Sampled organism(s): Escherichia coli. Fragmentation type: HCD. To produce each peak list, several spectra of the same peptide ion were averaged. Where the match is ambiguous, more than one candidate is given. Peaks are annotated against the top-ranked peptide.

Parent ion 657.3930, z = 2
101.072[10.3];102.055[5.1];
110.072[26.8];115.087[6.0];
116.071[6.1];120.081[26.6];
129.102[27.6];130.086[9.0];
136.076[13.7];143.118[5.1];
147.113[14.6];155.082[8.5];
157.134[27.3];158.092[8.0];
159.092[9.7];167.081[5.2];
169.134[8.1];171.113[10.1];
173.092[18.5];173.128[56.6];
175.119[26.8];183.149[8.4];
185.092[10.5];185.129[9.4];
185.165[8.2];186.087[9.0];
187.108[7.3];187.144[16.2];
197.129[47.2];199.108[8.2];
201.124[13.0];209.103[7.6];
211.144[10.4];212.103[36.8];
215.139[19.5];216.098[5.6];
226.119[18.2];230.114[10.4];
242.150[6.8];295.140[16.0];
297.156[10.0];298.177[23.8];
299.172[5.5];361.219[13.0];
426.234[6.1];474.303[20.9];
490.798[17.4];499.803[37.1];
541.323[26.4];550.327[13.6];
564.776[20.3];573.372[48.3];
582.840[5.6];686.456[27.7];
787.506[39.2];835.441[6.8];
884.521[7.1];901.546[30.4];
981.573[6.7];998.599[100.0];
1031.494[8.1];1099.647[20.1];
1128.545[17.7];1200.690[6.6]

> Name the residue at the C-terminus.
R (arginine).

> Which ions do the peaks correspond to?
175.119 [y1], 361.219 [y3], 474.303 [y4], 573.372 [y5], 686.456 [y6], 787.506 [y7], 901.546 [y8], 998.599 [y9], 499.803 [y9²⁺], 1099.647 [y10], 550.327 [y10²⁺], 1200.690 [y11], 215.139 [b2], 158.092 [y1-NH3], 884.521 [y8-NH3], 981.573 [y9-NH3], 490.798 [y9-H2O²⁺], 541.323 [y10-H2O²⁺], 197.129 [b2-H2O], 298.177 [b3-H2O], 187.144 [a2], 171.113 [internal TP-CO], 173.128 [internal LS-CO], 187.108 [internal SV], 199.108 [internal TP], 201.124 [internal LS], 212.103 [internal PN], 216.098 [internal NT], 426.234 [internal PNTI]

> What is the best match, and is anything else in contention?
LTTPNTIVLSVR
How sure: 99%

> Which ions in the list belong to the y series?
y1, y3, y4, y5, y6, y7, y8, y9, y10 and y11.